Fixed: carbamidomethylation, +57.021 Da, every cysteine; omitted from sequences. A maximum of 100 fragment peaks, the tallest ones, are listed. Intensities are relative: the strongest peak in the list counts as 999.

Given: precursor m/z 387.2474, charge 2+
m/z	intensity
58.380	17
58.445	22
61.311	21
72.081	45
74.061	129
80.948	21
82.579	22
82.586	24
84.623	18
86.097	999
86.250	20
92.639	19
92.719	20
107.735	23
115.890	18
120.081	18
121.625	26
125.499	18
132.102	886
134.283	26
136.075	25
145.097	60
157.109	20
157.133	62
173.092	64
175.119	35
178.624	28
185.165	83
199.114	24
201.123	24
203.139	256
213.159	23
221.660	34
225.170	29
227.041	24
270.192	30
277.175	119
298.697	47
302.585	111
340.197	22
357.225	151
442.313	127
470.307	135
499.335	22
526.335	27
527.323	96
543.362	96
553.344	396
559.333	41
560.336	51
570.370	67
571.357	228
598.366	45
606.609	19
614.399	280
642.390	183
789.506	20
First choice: RLSITAL
Match confidence: fairly confident
Competing matches: -
Modified residues: none; Elemental formula: C34H64N10O10; Calculated monoisotopic mass: 772.4807 Da; Mass error: -0.6 ppm; Matched intensity: 76%; Bonds covered: 5 of 6; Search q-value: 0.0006; Protein: Nephrocystin 3-like N-terminal domain-containing protein (ASPBRDRAFT_162737, A0A1L9U5M6); Location: 1995-2001
Peak identities: 86.10 is imm. L/I | 132.10 is y1 | 553.34 is b5-H2O | 614.40 is a6 | 203.14 is y2 | 571.36 is b5 | 642.39 is b6 | 357.23 is b3 | 470.31 is b4 | 74.06 is imm. T | 442.31 is a4 | 277.18 is b5-H2O++ | 543.36 is a5 | 173.09 is internal-TA | 145.10 is internal-TA-CO | 270.19 is b2 | 201.12 is internal-LS | 340.20 is b3-NH3

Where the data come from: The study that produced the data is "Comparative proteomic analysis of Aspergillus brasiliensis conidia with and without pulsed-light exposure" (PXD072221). The specimen is from Aspergillus brasiliensis CBS 101740. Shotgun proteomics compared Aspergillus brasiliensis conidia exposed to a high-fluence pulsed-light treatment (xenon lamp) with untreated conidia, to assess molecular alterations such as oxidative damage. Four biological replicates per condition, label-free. Conditions of this sample: strain: CBS 101740; material: conidia; treatment: untreated control; dose: 0 J/cm2. The protease here was trypsin. For these measurements the instrument was Q Exactive HF.